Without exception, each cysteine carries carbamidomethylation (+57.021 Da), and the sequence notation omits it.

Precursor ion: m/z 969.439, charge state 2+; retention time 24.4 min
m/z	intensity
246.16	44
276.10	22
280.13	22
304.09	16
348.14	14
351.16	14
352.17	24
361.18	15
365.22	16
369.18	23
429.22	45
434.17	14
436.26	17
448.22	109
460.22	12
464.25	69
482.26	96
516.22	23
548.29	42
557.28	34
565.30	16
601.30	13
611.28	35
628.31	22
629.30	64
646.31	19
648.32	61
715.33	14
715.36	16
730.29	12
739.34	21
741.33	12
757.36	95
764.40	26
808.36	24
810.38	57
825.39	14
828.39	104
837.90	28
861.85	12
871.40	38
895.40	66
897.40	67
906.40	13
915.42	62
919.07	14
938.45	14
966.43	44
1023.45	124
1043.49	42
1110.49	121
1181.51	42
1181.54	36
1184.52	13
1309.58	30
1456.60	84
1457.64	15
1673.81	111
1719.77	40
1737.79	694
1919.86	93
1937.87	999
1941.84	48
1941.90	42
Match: EAPAIM[Oxidation]QASGASCTVSDAR (80%); EAPALM[Oxidation]QASGASCTVSDAR (20%)
Leucine and isoleucine cannot be told apart here.
Measured neutral mass: 1936.863 Da
Peak assignments, taking the likeliest candidate:
ion	m/z
y2	246.16
internal M[Oxidation]Q	276.10
b3-18	280.13
y3	361.18
b4	369.18
internal PAIM[Oxidation]	429.22
internal M[Oxidation]QAS	434.17
y4	448.22
internal AIM[Oxidation]Q	460.22
b5-18	464.25
b5	482.26
internal PAIM[Oxidation]Q	557.28
b6-64	565.30
a6	601.30
b6-18	611.28
internal PAIM[Oxidation]QA	628.31
b6	629.30
y6	648.32
b7-18	739.34
b7	757.36
b8-64	764.40
y7	808.36
b8-18	810.38
b8	828.39
y8	895.40
b9-18	897.40
b9	915.42
y9	966.43
y10	1023.45
b11	1043.49
y11	1110.49
y12	1181.51
y13	1309.58
y14	1456.60
y17-18	1719.77
y17	1737.79
precursor	1937.87

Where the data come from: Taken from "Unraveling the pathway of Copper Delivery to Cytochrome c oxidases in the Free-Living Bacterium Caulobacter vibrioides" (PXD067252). Biological source: Caulobacter vibrioides NA1000. Conditions of this sample: strain: NA1000; material: whole cells. The digesting enzyme was trypsin. Mass spectrometer: timsTOF Pro.